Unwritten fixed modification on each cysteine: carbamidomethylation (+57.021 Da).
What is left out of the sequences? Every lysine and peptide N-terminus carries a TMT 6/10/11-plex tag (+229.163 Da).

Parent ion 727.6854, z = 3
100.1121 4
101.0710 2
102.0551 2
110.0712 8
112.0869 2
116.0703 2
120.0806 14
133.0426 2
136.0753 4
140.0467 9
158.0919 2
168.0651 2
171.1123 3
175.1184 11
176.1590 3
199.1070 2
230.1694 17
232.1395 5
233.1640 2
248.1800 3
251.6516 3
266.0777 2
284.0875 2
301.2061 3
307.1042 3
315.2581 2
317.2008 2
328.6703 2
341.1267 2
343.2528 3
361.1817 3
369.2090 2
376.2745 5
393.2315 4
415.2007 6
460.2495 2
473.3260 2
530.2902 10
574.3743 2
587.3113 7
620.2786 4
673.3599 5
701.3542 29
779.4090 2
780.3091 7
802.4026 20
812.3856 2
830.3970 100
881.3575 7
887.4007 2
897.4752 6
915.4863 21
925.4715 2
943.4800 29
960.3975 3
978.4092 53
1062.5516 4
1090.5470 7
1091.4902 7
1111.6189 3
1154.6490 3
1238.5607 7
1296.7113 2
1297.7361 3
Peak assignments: {"175.1184": "y(1)", "361.1817": "y(3)", "460.2495": "y(4)", "620.2786": "y(5)", "780.3091": "y(6)", "881.3575": "y(7)", "978.4092": "y(8)", "1091.4902": "y(9)", "1238.5607": "y(10)", "393.2315": "b(1)", "530.2902": "b(2)", "587.3113": "b(3)", "701.3542": "b(4)", "830.3970": "b(5)", "943.4800": "b(6)", "1090.5470": "b(7)", "158.0919": "y(1)-NH3", "960.3975": "y(8)-H2O", "812.3856": "b(5)-H2O", "925.4715": "b(6)-H2O", "673.3599": "a(4)", "802.4026": "a(5)", "915.4863": "a(6)", "1062.5516": "a(7)", "171.1123": "internal PT-CO", "199.1070": "internal PT", "102.0551": "E immonium", "110.0712": "H immonium", "112.0869": "R-NH3 immonium", "120.0806": "F immonium", "133.0426": "C(cam) immonium", "136.0753": "Y immonium", "230.1694": "whole tag"}
Best match: YHGNEIFLPTCCVGER
Estimated confidence: high, 99%
Chemical formula: C92[13C]4H146N25[15N]O28S2
Calculated monoisotopic mass: 2180.0346 Da
Matched intensity: 81%
Backbone bonds with an ion: 14 of 15
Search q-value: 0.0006
Neutral mass: 2180.034 Da

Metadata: Derived from Nematostella vectensis. Sample details: material: decellularized mesoglea (extracellular matrix). Protein cleavage by trypsin. Measurements were performed with Q Exactive as the instrument.